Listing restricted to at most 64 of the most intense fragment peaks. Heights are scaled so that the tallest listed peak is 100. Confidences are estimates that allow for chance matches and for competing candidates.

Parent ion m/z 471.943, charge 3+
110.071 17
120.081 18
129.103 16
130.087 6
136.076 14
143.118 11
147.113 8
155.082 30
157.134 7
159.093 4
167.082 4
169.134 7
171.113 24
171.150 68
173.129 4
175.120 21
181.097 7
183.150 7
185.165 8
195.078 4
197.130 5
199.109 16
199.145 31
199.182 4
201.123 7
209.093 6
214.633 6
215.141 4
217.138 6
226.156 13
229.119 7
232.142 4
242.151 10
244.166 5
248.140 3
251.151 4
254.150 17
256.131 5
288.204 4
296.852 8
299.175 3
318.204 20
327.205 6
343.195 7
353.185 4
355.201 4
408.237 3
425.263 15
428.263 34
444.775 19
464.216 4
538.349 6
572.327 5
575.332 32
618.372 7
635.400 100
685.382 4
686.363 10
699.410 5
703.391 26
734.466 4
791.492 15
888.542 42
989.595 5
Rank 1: VVEPTPGVPLHLR 99%
Modified residues: none
Chemical formula: C65H108N18O17
Share of listed intensity explained: 62%
Bonds covered: 10 of 12
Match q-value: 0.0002
From protein: Metallo-beta-lactamase domain-containing protein (CFC21_063756, A0A9R1H003)
Position in protein: 314-326
Organism: Triticum aestivum
Neutral mass: 1412.807 Da
Peaks accounted for:
  175.120 y1 +R
  288.204 y2 +L
  425.263 y3 +H
  538.349 y4 +L
  635.400 y5 +P
  318.204 y5^2
  734.466 y6 +V
  791.492 y7 +G
  888.542 y8 +P
  444.775 y8^2
  989.595 y9 +T
  199.145 b2 +VV
  408.237 y3-17
  618.372 y5-17
  171.150 a2
  155.082 internal-PG
  169.134 internal-VP-28
  171.113 internal-PT-28
  181.097 internal-PT-18
  197.130 internal-VP
  199.109 internal-PT
  201.123 internal-VE-28
  229.119 internal-VE
  251.151 internal-LH
  254.150 internal-PGV
  256.131 internal-TPG
  353.185 internal-PTPG
  355.201 internal-TPGV
  110.071 Imm-H

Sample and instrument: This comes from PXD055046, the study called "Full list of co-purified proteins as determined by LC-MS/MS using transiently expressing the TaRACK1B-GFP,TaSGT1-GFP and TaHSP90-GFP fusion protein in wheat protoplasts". This one is from Triticum aestivum. GFP-tagged wheat proteins TaRACK1B, TaSGT1 and TaHSP90 were transiently expressed in wheat protoplasts and immunoprecipitated to identify their co-purifying interacting proteins by LC-MS/MS. Each run holds the pull-down of one bait protein. The sample: material: protoplasts; genotype: transient expression of TaSGT1-GFP; treatment: bait TaSGT1-GFP; time: 16 h after transfection; extract: immunoprecipitation eluate. For digestion, trypsin was used. Fragmented using HCD.